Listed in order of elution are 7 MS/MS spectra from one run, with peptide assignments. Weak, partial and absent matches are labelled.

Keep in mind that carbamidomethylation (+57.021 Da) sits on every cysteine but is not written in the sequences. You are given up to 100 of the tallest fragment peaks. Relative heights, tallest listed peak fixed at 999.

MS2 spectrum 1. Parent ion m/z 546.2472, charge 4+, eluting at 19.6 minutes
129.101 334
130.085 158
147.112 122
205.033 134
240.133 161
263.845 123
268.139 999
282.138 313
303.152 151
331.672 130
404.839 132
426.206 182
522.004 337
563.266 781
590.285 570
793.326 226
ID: DRPGHVSQKYS(ph)QEGNSGQK (uncertain) / DRPGHVS(ph)QKYSQEGNSGQK (outside chance) / DRPGHVSQKY(ph)SQEGNSGQK (outside chance)
From protein: RNA-binding protein 12B (RBM12B, Q8IXT5); Residues: 381-399
Marked peaks (first sequence):
y1: 147.112
y6: 590.285
b4: 426.206
b5: 563.266
b5^2+: 282.138
b6^2+: 331.672
y1-H2O: 129.101
y1-NH3: 130.085

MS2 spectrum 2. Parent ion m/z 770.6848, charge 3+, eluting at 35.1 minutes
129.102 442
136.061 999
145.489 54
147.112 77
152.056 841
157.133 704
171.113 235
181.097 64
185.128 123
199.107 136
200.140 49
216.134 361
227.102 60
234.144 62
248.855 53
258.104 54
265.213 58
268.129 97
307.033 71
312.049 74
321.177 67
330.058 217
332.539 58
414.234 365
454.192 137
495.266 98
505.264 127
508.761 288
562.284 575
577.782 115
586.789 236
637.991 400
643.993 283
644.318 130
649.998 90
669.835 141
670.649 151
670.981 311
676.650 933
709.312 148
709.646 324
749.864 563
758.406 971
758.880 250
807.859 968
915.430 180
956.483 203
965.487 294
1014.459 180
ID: ALPTSKPEGSLHS(ph)S(ph)PVGPSSSK (favoured) / ALPTSKPEGS(ph)LHSS(ph)PVGPSSSK (outside chance) / ALPTSKPEGS(ph)LHS(ph)SPVGPSSSK (outside chance)
From protein: Zinc finger CCCH domain-containing protein 4 (ZC3H4, Q9UPT8); Residues: 895-916
Marked peaks (first sequence):
y1: 147.112
y2: 234.144
y3: 321.177
y5: 505.264
y6: 562.284
y8: 758.406
y20^3+: 709.312
b2: 185.128
y1-H2O: 129.102
y2-H2O: 216.134
y7-NH3: 644.318
y9-H2O^2+: 454.192
y16-H3PO4^2+: 807.859
y18-H3PO4^2+: 915.430
a2: 157.133
internal PTSK: 414.234
y20^3+ isotope: 709.646

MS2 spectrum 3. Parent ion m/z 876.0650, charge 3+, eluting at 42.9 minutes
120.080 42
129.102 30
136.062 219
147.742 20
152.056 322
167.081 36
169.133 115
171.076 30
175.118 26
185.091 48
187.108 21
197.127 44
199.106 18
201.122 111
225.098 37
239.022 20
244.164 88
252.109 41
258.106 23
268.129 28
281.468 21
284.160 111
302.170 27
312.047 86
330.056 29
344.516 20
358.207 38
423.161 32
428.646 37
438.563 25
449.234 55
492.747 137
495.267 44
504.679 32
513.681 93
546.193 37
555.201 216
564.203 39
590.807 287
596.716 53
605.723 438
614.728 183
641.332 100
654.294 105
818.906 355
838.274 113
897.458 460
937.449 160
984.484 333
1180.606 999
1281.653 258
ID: HSS(ph)ETFSSTTTVTPVSPSFAHNPK (uncertain) / HSSET(ph)FSSTTTVTPVSPSFAHNPK (outside chance) / HSSETFS(ph)STTTVTPVSPSFAHNPK (outside chance) / HS(ph)SETFSSTTTVTPVSPSFAHNPK (outside chance)
From protein: Insulin receptor substrate 2 (IRS2, Q9Y4H2); Residues: 1147-1170
Marked peaks (first sequence):
y2: 244.164
y3: 358.207
y4: 495.267
y8: 897.458
y8^2+: 449.234
y9: 984.484
y9^2+: 492.747
y11: 1180.606
y11^2+: 590.807
y12: 1281.653
y12^2+: 641.332
b2: 225.098
b7^2+: 428.646
y1-H2O: 129.102
b4-H3PO4: 423.161
b7-H2O: 838.274
b9-H2O^2+: 513.681
b10-H2O^2+: 564.203
b11-H2O^2+: 614.728
internal SP-H2O: 167.081
internal PV-CO: 169.133
internal SP: 185.091
internal VS: 187.108
internal PV: 197.127
internal TP: 199.106
internal TV: 201.122
internal HN: 252.109
internal PVS: 284.160
internal TTV: 302.170
internal PSFAHN: 654.294
F immonium: 120.080

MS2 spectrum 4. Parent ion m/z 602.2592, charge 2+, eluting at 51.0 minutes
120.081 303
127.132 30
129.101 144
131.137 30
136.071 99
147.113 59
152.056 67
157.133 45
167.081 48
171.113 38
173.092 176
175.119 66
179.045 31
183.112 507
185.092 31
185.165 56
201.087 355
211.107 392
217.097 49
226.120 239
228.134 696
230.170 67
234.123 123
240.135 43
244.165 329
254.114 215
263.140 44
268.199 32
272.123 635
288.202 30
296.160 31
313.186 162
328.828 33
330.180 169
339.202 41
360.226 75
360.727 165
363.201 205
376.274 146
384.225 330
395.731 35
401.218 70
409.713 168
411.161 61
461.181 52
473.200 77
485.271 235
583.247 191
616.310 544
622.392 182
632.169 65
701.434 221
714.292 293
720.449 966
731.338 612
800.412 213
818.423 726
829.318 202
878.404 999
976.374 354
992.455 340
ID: LNFDMTAS(ph)PK (secure)
Precursor mass error: -0.4 ppm; Bond coverage: 7 of 9; From protein: MYND-type zinc finger-containing chromatin reader ZMYND8 (ZMYND8, Q9ULU4); Residues: 399-408; Order not fixed by the main ion series: L1-N2, T6-A7
Marked peaks:
y1: 147.113
y2: 244.165
y3: 411.161
y5: 583.247
y6: 714.292
y7: 829.318
y8: 976.374
b2: 228.134
y1-H2O: 129.101
y3-H3PO4: 313.186
y4-H3PO4: 384.225
y5-H3PO4: 485.271
y6-H3PO4: 616.310
y7-H3PO4: 731.338
y8-H3PO4: 878.404
y9-H3PO4: 992.455
b2-NH3: 211.107
b4-NH3: 473.200
internal TA: 173.092
F immonium: 120.081

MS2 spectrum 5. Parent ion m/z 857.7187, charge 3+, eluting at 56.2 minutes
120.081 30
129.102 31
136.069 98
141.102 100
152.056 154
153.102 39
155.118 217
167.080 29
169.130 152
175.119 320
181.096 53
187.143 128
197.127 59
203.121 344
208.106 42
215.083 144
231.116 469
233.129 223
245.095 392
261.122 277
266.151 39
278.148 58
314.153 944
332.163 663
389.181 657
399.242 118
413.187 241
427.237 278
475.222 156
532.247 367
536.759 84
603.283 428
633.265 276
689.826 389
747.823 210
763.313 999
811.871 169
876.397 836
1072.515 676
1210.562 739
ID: VMTIPYQPM(ox)PASS(ph)PVICAGGQDR (favoured) / VMTIPYQPM(ox)PAS(ph)SPVICAGGQDR (outside chance)
From protein: Poly(rC)-binding protein 1 (PCBP1, Q15365); Residues: 178-200
Marked peaks (first sequence):
y1: 175.119
y4: 475.222
y5: 532.247
y6: 603.283
y7: 763.313
y8: 876.397
y10: 1072.515
y10^2+: 536.759
y14^2+: 747.823
b2: 231.116
b3: 332.163
b3-H2O: 314.153
b4-H2O: 427.237
a2: 203.121
internal PV: 197.127
internal PY-CO: 233.129
internal PM(ox): 245.095
internal PY: 261.122
internal PYQ: 389.181
internal PM(ox)PA: 413.187
internal PYQPM(ox): 633.265

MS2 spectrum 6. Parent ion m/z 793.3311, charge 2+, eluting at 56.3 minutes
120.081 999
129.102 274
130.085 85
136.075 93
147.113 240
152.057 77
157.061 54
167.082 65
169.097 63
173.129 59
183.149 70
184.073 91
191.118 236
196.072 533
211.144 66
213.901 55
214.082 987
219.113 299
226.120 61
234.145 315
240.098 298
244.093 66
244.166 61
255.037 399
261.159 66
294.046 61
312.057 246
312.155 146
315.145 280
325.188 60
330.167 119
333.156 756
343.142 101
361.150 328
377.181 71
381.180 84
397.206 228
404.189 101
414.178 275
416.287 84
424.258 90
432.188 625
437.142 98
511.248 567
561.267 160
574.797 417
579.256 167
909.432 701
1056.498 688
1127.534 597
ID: SS(ph)GFAFDPSVNYSK (favoured) / S(ph)SGFAFDPSVNYSK (outside chance)
From protein: E3 ubiquitin-protein ligase TRIM22 (TRIM22, Q8IYM9); Residues: 383-396
Marked peaks (first sequence):
y1: 147.113
y2: 234.145
y3: 397.206
y4: 511.248
y8: 909.432
y9: 1056.498
y10: 1127.534
b2: 255.037
b3: 312.057
y1-H2O: 129.102
y1-NH3: 130.085
b2-H3PO4: 157.061
b3-H3PO4: 214.082
b3-H2O: 294.046
b4-H3PO4: 361.150
b5-H3PO4: 432.188
b6-H3PO4: 579.256
internal FA-CO: 191.118
internal FA: 219.113
internal VNY: 377.181
internal PSVNY: 561.267
F immonium: 120.081
Y immonium: 136.075

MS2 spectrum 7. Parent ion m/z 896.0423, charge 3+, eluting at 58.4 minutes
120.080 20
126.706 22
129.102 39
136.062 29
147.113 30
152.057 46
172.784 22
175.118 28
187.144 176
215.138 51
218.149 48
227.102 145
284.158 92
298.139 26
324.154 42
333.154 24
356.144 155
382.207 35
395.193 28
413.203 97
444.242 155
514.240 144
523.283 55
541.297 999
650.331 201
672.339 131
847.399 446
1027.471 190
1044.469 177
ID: TLS(ph)VAAAFNEDEDSEPEEMPPEAK (uncertain) / TLSVAAAFNEDEDS(ph)EPEEMPPEAK (outside chance)
From protein: PEST proteolytic signal-containing nuclear protein (PCNP, Q8WW12); Residues: 106-129
Marked peaks (first sequence):
y1: 147.113
y2: 218.149
y4: 444.242
y5: 541.297
y6: 672.339
y9: 1027.471
y9^2+: 514.240
b2: 215.138
y1-H2O: 129.102
y5-H2O: 523.283
b3-H3PO4: 284.158
a2: 187.144
internal EP: 227.102
internal PEA: 298.139
internal PPE: 324.154
internal AFN: 333.154
internal EPE: 356.144
internal PPEA: 395.193
F immonium: 120.080

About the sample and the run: Organism(s): Homo sapiens. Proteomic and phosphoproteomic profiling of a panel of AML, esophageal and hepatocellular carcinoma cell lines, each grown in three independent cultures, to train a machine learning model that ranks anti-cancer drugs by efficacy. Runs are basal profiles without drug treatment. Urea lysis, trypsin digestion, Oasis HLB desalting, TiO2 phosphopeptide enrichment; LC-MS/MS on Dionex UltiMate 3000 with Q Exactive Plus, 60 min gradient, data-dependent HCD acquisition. Sample details: material: cancer cell line. The protein sample was treated with trypsin for digestion. Acquisition was done on Q Exactive Plus.